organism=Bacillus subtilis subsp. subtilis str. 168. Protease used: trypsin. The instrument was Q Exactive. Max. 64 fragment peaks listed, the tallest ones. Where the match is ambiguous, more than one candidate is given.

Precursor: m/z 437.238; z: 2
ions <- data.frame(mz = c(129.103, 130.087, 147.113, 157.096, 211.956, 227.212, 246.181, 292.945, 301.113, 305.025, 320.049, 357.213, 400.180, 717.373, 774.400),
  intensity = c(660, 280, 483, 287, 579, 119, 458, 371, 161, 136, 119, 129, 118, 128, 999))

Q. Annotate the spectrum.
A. 129.103 is a2, 130.087 is y1-NH3, 147.113 is y1, 157.096 is b2, 246.181 is y2, 301.113 is GDQ internal, 357.213 is y3-H2O, 400.180 is b4, 717.373 is y6, 774.400 is y7

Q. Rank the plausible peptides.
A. VGDQVEVK
Probability: 99%

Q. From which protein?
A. Uncharacterized protein YabR (yabR, P37560), residues 52 to 59.

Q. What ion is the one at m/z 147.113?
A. That's y1 at m/z 147.113, in other words the last residue (K), charge 1+.